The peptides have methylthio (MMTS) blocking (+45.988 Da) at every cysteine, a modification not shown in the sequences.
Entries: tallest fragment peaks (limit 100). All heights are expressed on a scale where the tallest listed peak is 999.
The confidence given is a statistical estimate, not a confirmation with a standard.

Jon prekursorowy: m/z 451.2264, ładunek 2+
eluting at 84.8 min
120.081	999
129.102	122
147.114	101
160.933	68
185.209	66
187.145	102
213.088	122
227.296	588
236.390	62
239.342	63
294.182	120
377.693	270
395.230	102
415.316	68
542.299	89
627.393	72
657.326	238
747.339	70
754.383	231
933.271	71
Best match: FPDFTFK
Confidence: 99%
Other candidates: none
Molecular formula: C46H60N8O11
Monoisotopic mass: 900.4382 Da
Precursor error: +0.1 ppm
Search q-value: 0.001
Labelled peaks:
120.081  F immonium
129.102  y1-H2O+
147.114  y1+
213.088  PD internal
294.182  y2+
377.693  y6++
395.230  y3+
542.299  y4+
657.326  y5+
754.383  y6+

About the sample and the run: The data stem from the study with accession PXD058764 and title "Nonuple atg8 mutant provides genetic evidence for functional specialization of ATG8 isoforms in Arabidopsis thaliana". In terms of species, the sample is from Arabidopsis thaliana. The sample: strain: Col-0; material: seedlings, 7-day-old; extract: streptavidin pull-down of biotinylated proteins, on-bead trypsin digest. The digesting enzyme was trypsin. These are HCD spectra acquired on Orbitrap Exploris 480.